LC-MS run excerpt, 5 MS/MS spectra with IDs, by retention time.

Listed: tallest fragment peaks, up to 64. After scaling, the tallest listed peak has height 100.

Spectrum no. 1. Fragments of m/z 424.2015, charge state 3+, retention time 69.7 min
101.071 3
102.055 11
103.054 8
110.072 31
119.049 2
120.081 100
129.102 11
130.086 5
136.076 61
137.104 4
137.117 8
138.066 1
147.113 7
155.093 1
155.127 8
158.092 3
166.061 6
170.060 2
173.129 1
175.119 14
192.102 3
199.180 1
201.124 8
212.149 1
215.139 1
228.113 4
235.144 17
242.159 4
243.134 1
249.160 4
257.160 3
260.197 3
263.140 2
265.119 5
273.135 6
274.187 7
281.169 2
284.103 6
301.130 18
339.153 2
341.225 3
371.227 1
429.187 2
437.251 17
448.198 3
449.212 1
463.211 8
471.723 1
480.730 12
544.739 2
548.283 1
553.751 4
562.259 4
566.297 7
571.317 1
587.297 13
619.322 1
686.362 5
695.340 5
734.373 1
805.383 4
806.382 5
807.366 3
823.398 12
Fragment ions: {"y_1": 175.119, "y_2": 274.187, "y_3": 437.251, "y_4": 566.297, "y_5": 695.340, "y_6": 823.398, "y_7++": 480.730, "y_8++": 562.259, "b_3": 448.198, "y_1-NH3": 158.092, "y_2-NH3": 257.160, "y_4-H2O": 548.283, "y_6-H2O": 805.383, "y_7-H2O++": 471.723, "y_8-NH3++": 553.751, "internal YV-CO": 235.144, "internal YV": 263.140, "internal YH-CO": 273.135, "internal YH": 301.130, "internal YHQ": 429.187, "Q immonium": 101.071, "E immonium": 102.055, "H immonium": 110.072, "F immonium": 120.081, "Y immonium": 136.076}
Peptide: FYHQEEYVR
Posterior probability: 0.99
Precursor error: +3.8 ppm
Neutral mass: 1269.583 Da
Stretches of unproven order: none

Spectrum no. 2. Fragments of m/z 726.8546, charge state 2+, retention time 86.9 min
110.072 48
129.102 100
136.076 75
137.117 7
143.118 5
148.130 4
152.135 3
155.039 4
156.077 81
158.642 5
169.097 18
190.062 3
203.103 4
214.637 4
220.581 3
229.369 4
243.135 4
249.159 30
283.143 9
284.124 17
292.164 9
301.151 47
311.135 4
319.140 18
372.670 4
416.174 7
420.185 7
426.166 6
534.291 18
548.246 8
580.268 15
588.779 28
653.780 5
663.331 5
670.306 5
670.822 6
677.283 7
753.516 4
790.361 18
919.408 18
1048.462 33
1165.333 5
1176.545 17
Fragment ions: {"y_1": 156.077, "y_2": 319.140, "y_3": 420.185, "y_4": 548.246, "y_5": 677.283, "y_6": 790.361, "y_7": 919.408, "y_8": 1048.462, "y_9": 1176.545, "y_9++": 588.779, "y_10++": 670.306, "b_4": 534.291, "b_5": 663.331, "y_9-NH3++": 580.268, "a_2": 249.159, "internal EL": 243.135, "internal YK": 292.164, "H immonium": 110.072, "Y immonium": 136.076}
Peptide: LYKEELEQTYH
Posterior probability: 0.99
Precursor error: +1.0 ppm
Organism: Homo sapiens
Neutral mass: 1451.695 Da
Stretches of unproven order: none

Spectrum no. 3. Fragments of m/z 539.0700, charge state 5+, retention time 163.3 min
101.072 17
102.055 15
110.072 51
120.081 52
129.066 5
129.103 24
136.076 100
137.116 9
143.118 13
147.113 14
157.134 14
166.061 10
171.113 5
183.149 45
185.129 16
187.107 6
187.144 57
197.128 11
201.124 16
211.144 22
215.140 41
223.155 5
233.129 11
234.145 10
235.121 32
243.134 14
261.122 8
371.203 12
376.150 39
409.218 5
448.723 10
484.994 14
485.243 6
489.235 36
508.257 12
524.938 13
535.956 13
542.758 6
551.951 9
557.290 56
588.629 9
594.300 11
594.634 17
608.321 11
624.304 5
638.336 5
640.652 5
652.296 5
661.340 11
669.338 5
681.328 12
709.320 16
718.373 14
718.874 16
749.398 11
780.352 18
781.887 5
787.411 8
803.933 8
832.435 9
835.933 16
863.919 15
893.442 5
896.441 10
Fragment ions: {"y_1": 147.113, "y_2": 234.145, "y_3": 371.203, "y_4": 508.257, "y_6": 749.398, "y_7": 896.441, "y_7++": 448.723, "y_12++": 718.373, "y_13+++": 524.938, "y_14+++": 557.290, "b_2": 211.144, "b_4": 489.235, "b_5": 652.296, "b_6": 709.320, "b_7": 780.352, "b_8": 893.442, "y_1-H2O": 129.103, "y_7-CH4SO": 832.435, "a_2": 183.149, "a_5": 624.304, "a_6": 681.328, "internal GA": 129.066, "internal AL-CO": 157.134, "internal AL": 185.129, "internal LE-CO": 215.140, "internal PY-CO": 233.129, "internal PH": 235.121, "internal LE": 243.134, "internal PY": 261.122, "internal PYD": 376.150, "internal PHINAQ": 661.340, "Q immonium": 101.072, "E immonium": 102.055, "H immonium": 110.072, "Y immonium": 136.076, "y_12++ M+1": 718.874}
Peptide: LPYDYGALEPHINAQIM[Oxidation]QLHHSK
Posterior probability: 0.90
Precursor error: -5.2 ppm
Organism: Homo sapiens
Neutral mass: 2690.314 Da
Stretches of unproven order: L1-P2, Y3-D4, I12-I16, Q18-L19

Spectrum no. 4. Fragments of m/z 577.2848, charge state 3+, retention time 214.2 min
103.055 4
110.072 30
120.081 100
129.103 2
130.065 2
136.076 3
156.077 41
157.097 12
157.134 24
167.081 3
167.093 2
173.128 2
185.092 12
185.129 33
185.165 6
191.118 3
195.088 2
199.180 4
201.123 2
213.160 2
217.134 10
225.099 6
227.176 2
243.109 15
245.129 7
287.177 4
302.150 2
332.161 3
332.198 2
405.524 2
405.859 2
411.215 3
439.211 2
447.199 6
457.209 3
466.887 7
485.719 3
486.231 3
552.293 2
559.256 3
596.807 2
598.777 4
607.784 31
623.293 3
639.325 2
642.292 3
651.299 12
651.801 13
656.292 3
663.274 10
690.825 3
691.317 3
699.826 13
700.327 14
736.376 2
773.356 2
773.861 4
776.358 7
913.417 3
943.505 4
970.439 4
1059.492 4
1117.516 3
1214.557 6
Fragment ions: {"y_1": 156.077, "y_2": 243.109, "y_4": 447.199, "y_6": 663.274, "y_7": 776.358, "y_8": 913.417, "y_8++": 457.209, "y_9": 970.439, "y_9++": 485.719, "y_10": 1117.516, "y_10++": 559.256, "y_11": 1214.557, "y_11++": 607.784, "y_12++": 651.299, "y_13++": 699.826, "y_13+++": 466.887, "y_14++": 773.356, "b_2": 185.129, "b_3": 332.198, "y_2-H2O": 225.099, "y_11-H2O++": 598.777, "y_12-H2O++": 642.292, "y_13-H2O++": 690.825, "a_2": 157.134, "internal PS-CO": 157.097, "internal PS-H2O": 167.081, "internal GH-CO": 167.093, "internal LS-CO": 173.128, "internal PS": 185.092, "internal GH": 195.088, "internal LS": 201.123, "internal FP-CO": 217.134, "internal FP": 245.129, "internal PFG": 302.150, "internal FPS": 332.161, "internal PFGH": 439.211, "internal PSPFG": 486.231, "internal PFGHL": 552.293, "internal PSPFGH": 623.293, "internal PFGHLS": 639.325, "H immonium": 110.072, "F immonium": 120.081, "y_12++ M+1": 651.801, "y_13++ M+1": 700.327, "y_14++ M+1": 773.861}
Peptide: LAFPSPFGHLSEGFSH
Posterior probability: 0.99
Precursor error: +3.8 ppm
Organism: Homo sapiens
Neutral mass: 1728.833 Da
Stretches of unproven order: L1-A2, S11-E12, G13-F14

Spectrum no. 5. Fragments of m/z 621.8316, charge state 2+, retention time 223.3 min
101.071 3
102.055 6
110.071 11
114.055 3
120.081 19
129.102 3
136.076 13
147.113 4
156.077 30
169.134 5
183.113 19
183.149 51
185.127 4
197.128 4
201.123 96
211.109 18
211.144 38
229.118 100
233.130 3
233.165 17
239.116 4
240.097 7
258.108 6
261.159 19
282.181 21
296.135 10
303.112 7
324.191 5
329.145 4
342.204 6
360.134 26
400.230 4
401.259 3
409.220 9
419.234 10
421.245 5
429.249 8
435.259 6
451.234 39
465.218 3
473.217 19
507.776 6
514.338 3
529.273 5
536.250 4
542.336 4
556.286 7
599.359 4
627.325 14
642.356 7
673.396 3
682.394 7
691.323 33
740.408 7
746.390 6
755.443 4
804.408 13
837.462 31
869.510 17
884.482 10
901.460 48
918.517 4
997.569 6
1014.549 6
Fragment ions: {"y_1": 156.077, "y_2": 303.112, "y_3": 360.134, "y_4": 473.217, "y_6": 691.323, "y_7": 804.408, "y_8": 901.460, "y_8++": 451.234, "y_9": 1014.549, "y_9++": 507.776, "b_2": 229.118, "b_3": 342.204, "y_2-CH4SO": 239.116, "y_3-CH4SO": 296.135, "y_4-CH4SO": 409.220, "y_5-CH4SO": 556.286, "y_6-CH4SO": 627.325, "y_7-CH4SO": 740.408, "y_8-CH4SO": 837.462, "y_8-CH4SO++": 419.234, "b_2-H2O": 211.109, "b_3-H2O": 324.191, "b_4-H2O": 421.245, "a_1": 102.055, "a_2": 201.123, "internal LP-CO": 183.149, "internal LA": 185.127, "internal LP": 211.144, "internal FL-CO": 233.165, "internal FL": 261.159, "internal PLA": 282.181, "internal PLAF": 429.249, "internal FLGM[Oxidation]": 465.218, "internal PLAFL": 542.336, "internal PLAFLG": 599.359, "H immonium": 110.071, "F immonium": 120.081}
Peptide: EVLPLAFLGM[Oxidation]H
Posterior probability: 0.99
Precursor error: +0.7 ppm
Organism: Homo sapiens
Neutral mass: 1241.649 Da
Stretches of unproven order: E1-V2, A6-F7

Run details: Species of origin: Homo sapiens. Recorded for this sample: material: formalin-fixed paraffin-embedded tumor tissue; clinical group: diffuse large B-cell lymphoma; mixed: patient tumor and super-SILAC cell line standard; extract: tryptic peptides, strong anion exchange fractionation. Fragmentation type: HCD.